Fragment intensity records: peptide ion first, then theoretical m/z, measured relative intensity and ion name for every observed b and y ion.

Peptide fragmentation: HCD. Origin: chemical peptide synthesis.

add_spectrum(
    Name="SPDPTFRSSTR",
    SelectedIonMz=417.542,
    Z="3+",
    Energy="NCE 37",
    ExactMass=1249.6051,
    peakList=[(175.119, 11, "y1"), (185.092, 17, "b2"), (276.167, 1, "y2"), (300.119, 2, "b3"), (303.670, 1, "y5++"), (363.199, 2, "y3"), (377.204, 4, "y6++"), (427.728, 8, "y7++"), (450.231, 9, "y4"), (476.254, 100, "y8++"), (533.767, 6, "y9++")]
)

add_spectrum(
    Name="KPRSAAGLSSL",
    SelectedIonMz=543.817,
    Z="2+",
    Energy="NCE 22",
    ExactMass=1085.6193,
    peakList=[(132.102, 8, "y1"), (219.134, 37, "y2"), (226.155, 3, "b2"), (306.166, 25, "y3"), (391.238, 21, "b8++"), (434.754, 61, "b9++"), (476.271, 4, "y5"), (478.270, 100, "b10++"), (479.769, 7, "y10++"), (540.325, 3, "b5"), (547.309, 2, "y6"), (611.362, 9, "b6"), (668.384, 4, "b7"), (705.378, 1, "y8"), (781.468, 37, "b8"), (861.479, 3, "y9"), (868.500, 18, "b9"), (955.532, 5, "b10"), (958.532, 13, "y10")]
)

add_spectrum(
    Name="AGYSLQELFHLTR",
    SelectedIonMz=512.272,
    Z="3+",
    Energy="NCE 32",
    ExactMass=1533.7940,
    peakList=[(129.066, 30, "b2"), (175.119, 19, "y1"), (263.658, 20, "y4++"), (276.167, 28, "y2"), (292.129, 12, "b3"), (337.193, 11, "y5++"), (379.161, 7, "b4"), (389.251, 39, "y3"), (393.735, 13, "y6++"), (522.285, 37, "y8++"), (526.310, 84, "y4"), (578.827, 47, "y9++"), (622.343, 100, "y10++"), (673.378, 97, "y5"), (703.875, 17, "y11++"), (732.386, 14, "y12++"), (786.462, 63, "y6"), (915.505, 87, "y7"), (1043.563, 53, "y8"), (1156.647, 5, "y9"), (1243.679, 7, "y10")]
)

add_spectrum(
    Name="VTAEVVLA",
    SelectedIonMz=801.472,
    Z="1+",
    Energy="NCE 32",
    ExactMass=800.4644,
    peakList=[(201.123, 12, "b2"), (203.139, 6, "y2"), (272.160, 5, "b3"), (401.203, 100, "b4"), (500.271, 89, "b5"), (599.340, 18, "b6")]
)

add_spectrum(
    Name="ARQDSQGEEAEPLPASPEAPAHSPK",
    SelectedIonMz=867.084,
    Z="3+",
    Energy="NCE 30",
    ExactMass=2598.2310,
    peakList=[(244.166, 8, "y2"), (331.198, 6, "y3"), (436.696, 5, "b8++"), (467.243, 19, "y9++"), (468.257, 5, "y4"), (471.231, 5, "b4"), (501.218, 21, "b9++"), (510.759, 21, "y10++"), (536.736, 16, "b10++"), (546.278, 1, "y11++"), (558.263, 3, "b5"), (594.804, 100, "y12++"), (601.258, 21, "b11++"), (636.346, 19, "y6"), (649.784, 18, "b12++"), (686.322, 10, "b6"), (699.872, 15, "y14++"), (706.326, 7, "b13++"), (707.383, 11, "y7"), (743.343, 4, "b7"), (754.852, 2, "b14++"), (833.887, 1, "b16++"), (836.426, 4, "y8"), (872.386, 15, "b8"), (933.479, 57, "y9"), (1001.428, 21, "b9"), (1020.511, 25, "y10"), (1021.495, 9, "y20++"), (1072.465, 17, "b10"), (1091.548, 11, "y11"), (1135.028, 1, "b22++"), (1178.544, 2, "b23++"), (1188.601, 95, "y12"), (1201.508, 83, "b11"), (1301.685, 4, "y13"), (1398.738, 16, "y14"), (1411.645, 47, "b13")]
)

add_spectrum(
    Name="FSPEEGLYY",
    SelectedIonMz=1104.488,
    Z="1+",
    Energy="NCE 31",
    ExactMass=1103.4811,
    peakList=[(182.081, 12, "y1"), (235.108, 30, "b2"), (332.160, 9, "b3"), (345.145, 100, "y2"), (458.229, 3, "y3"), (461.203, 27, "b4"), (590.246, 21, "b5"), (644.293, 22, "y5"), (647.267, 47, "b6"), (760.351, 56, "b7"), (870.388, 79, "y7"), (923.415, 13, "b8")]
)

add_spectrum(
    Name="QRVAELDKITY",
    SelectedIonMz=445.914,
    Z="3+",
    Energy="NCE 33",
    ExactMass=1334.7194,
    peakList=[(143.087, 1, "b2++"), (182.081, 55, "y1"), (192.621, 4, "b3++"), (228.140, 5, "b4++"), (283.129, 25, "y2"), (285.167, 19, "b2"), (292.661, 5, "b5++"), (376.713, 1, "y6++"), (384.235, 21, "b3"), (396.213, 4, "y3"), (455.272, 43, "b4"), (470.764, 2, "b8++"), (524.308, 11, "y4"), (527.306, 10, "b9++"), (577.830, 9, "b10++"), (584.315, 100, "b5"), (604.338, 1, "y10++"), (639.335, 30, "y5"), (697.399, 12, "b6"), (752.419, 8, "y6"), (812.426, 30, "b7"), (940.521, 7, "b8")]
)